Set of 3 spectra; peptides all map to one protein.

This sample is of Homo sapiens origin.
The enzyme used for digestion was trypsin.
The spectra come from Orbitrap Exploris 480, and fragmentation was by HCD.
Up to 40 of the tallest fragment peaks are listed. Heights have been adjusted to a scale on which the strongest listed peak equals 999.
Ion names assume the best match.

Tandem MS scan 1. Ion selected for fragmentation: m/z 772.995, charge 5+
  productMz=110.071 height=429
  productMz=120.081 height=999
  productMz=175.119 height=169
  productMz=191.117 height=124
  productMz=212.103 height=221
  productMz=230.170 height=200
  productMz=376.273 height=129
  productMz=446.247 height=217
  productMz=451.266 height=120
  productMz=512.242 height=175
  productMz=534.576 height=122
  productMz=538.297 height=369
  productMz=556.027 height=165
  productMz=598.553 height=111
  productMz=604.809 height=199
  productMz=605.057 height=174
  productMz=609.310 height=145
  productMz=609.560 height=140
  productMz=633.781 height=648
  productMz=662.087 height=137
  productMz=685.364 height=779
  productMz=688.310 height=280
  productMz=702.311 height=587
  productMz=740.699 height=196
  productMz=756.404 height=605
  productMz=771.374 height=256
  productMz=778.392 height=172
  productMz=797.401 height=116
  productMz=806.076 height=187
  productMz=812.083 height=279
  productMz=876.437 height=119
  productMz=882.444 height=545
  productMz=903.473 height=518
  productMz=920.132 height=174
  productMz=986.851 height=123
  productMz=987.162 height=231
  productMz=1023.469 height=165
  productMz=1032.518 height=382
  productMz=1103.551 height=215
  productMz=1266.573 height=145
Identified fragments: immonium F (120.081) | y5 (685.364) | b9++ (633.781) | y6 (756.404) | b10++ (702.311) | b19+++ (882.444) | y7 (903.473) | immonium H (110.071) | y8 (1032.518) | y4 (538.297) | b17+++ (812.083) | b5 (771.374) | internal PN (212.103) | b2 (446.247) | y9 (1103.551) | tag ion (230.170) | b15+++ (740.699) | b7++ (512.242) | b20+++ (920.132) | b16+++ (778.392) | y1 (175.119) | b7 (1023.469) | b12+++ (534.576) | y3 (451.266)
Top hit: (+229.16)-TDTSHHDQDHPTFNK(+229.16)ITPNLAEFAFSLYR
P(correct): 99%

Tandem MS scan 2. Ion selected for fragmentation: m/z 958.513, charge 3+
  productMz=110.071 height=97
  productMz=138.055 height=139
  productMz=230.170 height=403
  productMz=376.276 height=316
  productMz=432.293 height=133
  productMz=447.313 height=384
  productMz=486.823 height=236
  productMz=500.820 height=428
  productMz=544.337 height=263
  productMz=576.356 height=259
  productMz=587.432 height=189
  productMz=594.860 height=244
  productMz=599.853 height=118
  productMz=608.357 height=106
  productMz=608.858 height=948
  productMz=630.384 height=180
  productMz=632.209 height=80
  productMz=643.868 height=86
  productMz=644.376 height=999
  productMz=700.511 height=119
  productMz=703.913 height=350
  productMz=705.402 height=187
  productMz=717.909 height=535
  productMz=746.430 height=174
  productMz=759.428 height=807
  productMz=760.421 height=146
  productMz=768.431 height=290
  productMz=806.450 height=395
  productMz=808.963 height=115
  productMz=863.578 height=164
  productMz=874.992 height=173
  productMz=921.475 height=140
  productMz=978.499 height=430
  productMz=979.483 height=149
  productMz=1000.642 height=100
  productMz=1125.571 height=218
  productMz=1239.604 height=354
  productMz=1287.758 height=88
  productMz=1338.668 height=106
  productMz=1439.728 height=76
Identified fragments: b7++ (644.376) | b6++ (608.858) | b9-H2O++ (759.428) | b8++ (717.909) | y7 (978.499) | b4++ (500.820) | tag ion (230.170) | y5 (806.450) | y2 (447.313) | y9 (1239.604) | y1 (376.276) | b9++ (768.431) | b5++ (544.337) | y3 (576.356) | y8 (1125.571) | b1 (587.432) | y4 (705.402) | b11++ (874.992) | b3 (863.578) | y6 (921.475) | b3++ (432.293) | b2 (700.511) | b6-H2O++ (599.853) | b10-H2O++ (808.963) | y10 (1338.668) | b4 (1000.642) | immonium H (110.071) | b7 (1287.758) | y11 (1439.728)
Top hit: (+229.16)-K(+229.16)LYHSEAFTVNFGDTEEAK(+229.16)
P(correct): 99%

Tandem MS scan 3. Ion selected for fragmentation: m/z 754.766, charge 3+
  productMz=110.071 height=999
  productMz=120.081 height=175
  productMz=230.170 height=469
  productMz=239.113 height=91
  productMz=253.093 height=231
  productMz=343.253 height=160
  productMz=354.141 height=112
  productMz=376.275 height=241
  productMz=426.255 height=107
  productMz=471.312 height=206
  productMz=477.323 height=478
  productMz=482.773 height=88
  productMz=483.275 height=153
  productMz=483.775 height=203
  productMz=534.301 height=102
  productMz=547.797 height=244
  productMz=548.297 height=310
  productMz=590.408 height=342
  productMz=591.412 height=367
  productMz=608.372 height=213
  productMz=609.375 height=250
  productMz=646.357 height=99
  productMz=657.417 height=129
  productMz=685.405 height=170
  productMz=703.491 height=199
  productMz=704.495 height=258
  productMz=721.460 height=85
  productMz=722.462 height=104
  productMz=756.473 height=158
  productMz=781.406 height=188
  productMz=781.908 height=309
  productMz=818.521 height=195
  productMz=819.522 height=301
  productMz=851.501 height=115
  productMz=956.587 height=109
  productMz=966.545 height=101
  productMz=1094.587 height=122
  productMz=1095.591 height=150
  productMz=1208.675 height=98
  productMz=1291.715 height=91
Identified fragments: immonium H (110.071) | y2 (477.323) | tag ion (230.170) | y3 (590.408) | y1 (376.275) | b3 (608.372) | b2 (471.312) | y4 (703.491) | y5 (818.521) | b1 (343.253) | internal THD (354.141) | b6++ (482.773) | b4 (721.460)
Top hit: (+229.16)-LQHLENELTHDIITK(+229.16)
P(correct): 99%

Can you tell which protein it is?
Alpha-1-antitrypsin (SERPINA1, P01009).

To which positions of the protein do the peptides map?
TDTSHHDQDHPTFNKITPNLAEFAFSLYR (35-63), KLYHSEAFTVNFGDTEEAK (160-178), LQHLENELTHDIITK (284-298).

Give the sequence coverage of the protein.
In residues: 63 of 418, or 15%.